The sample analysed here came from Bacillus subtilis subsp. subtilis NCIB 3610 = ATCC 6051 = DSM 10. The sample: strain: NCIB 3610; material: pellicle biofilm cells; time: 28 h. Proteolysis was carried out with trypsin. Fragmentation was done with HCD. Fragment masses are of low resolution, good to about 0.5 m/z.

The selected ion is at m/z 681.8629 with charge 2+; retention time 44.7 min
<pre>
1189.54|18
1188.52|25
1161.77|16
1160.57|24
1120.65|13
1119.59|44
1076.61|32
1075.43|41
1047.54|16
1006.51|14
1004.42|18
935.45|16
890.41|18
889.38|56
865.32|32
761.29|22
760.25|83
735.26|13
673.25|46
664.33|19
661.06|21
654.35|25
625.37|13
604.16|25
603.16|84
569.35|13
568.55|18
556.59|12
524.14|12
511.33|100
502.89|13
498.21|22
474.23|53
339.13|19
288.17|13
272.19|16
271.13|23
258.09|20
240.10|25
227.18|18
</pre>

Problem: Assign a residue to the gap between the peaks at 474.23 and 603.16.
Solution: Spacing 128.93 -> glutamate (E), residue mass 129.04.

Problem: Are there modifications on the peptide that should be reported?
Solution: Nope.

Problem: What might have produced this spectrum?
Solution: ILDRFDEWIR 99%

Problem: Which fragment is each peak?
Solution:
288.17 y2+
474.23 y3+
603.16 y4+
865.32 y6+
511.33 y7++
625.37 y9++
227.18 b2+
498.21 b4+
760.25 b6+
889.38 b7+
1075.43 b8+
1188.52 b9+
271.13 y2-NH3+
1004.42 y7-NH3+
1160.57 a9+
673.25 prec-H2O++
604.16 y4+ isotope
761.29 b6+ isotope
890.41 b7+ isotope
1076.61 b8+ isotope
1189.54 b9+ isotope

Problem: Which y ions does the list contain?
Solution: y2, y3, y4, y6, y7 and y9.